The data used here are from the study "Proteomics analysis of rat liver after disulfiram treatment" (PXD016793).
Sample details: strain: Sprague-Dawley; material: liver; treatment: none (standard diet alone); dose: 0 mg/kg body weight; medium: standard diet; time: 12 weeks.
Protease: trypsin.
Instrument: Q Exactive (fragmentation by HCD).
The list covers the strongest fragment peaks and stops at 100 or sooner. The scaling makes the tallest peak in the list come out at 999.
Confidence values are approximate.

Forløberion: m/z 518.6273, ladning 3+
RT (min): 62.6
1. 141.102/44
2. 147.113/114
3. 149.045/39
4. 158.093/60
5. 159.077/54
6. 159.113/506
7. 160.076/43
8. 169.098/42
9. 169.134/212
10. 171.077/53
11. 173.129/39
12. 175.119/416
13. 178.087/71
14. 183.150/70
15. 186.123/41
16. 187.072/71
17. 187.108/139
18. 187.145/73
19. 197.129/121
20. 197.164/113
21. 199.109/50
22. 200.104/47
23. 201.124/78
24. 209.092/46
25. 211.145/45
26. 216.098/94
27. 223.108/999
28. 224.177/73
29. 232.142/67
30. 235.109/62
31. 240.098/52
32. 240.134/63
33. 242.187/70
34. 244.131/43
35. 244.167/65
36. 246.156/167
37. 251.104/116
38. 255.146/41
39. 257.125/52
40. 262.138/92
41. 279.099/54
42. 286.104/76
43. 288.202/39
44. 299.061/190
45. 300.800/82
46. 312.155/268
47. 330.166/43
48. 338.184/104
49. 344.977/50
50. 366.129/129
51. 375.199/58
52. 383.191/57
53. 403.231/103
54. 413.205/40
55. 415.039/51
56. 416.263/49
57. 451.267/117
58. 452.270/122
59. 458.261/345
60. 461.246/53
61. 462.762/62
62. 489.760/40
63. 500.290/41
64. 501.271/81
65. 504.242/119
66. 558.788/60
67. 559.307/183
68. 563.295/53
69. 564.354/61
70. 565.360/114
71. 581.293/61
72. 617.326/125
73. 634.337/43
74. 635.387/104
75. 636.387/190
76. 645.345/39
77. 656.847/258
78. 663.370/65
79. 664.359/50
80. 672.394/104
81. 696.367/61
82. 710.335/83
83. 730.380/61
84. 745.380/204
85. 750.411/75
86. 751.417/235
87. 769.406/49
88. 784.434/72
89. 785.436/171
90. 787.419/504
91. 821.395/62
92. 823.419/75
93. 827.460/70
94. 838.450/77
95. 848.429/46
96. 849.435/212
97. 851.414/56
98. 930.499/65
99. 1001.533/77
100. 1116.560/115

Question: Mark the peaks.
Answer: 175.119 = y1 +R, 246.156 = y2 +A, 375.199 = y3 +E, 504.242 = y4 +E, 617.326 = y5 +I, 745.380 = y6 +Q, 930.499 = y7 +K(+57.02), 1001.533 = y8 +A, 501.271 = y8^2, 1116.560 = y9 +D, 558.788 = y9^2, 656.847 = y11^2 +PV, 242.187 = b2 +KL, 158.093 = y1-17, 224.177 = b2-18, 211.145 = b4-17^2

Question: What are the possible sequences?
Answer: KLPVDAK(+57.02)QIEEAR
Match confidence: probable

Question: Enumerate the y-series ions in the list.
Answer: y1, y2, y3, y4, y5, y6, y7, y8, y9 and y11.